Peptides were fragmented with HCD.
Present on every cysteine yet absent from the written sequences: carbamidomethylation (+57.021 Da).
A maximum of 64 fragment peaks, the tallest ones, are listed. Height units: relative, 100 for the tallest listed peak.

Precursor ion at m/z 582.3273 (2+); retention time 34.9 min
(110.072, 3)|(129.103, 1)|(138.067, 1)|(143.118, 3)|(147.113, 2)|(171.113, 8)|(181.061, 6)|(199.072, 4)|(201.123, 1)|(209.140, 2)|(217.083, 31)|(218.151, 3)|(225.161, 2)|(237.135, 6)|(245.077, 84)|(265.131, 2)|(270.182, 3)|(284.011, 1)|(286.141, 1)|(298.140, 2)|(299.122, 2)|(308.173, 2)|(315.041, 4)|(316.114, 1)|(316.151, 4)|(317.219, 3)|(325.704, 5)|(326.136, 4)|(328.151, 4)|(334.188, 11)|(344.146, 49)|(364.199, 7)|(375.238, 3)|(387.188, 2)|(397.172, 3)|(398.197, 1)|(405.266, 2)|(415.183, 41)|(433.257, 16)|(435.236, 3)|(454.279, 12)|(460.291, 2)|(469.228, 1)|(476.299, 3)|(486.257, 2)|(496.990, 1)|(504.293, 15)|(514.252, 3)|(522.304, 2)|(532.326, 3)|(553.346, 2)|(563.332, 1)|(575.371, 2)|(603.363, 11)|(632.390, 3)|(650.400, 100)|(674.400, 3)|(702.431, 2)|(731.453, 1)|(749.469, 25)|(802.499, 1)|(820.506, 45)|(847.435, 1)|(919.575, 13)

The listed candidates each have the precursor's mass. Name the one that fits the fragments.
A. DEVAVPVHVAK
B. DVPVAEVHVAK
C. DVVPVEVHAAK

(A)
Matches (b and y ions) = 17 for A, 6 for B and 2 for C.

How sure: 0.99
Annotated peaks: imm(H) 110.072, y1-H2O 129.103, int. VA-CO 143.118, y1 147.113, int. VA 171.113, y2-NH3 201.123, int. VH-CO 209.140, a2 217.083, y2 218.151, int. VH 237.135, b2 245.077, int. VAV 270.182, int. HVA 308.173, a3 316.151, y3 317.219, y6^2 325.704, b3-H2O 326.136, int. PVH 334.188, b3 344.146, y7^2 375.238, a4 387.188, b4-H2O 397.172, b4 415.183, int. VPVH 433.257, y4 454.279, y9^2 460.291, a5 486.257, int. PVHVA 504.293, b5 514.252, y5 553.346, y6 650.400, y7 749.469, y8 820.506, b8 847.435, y9 919.575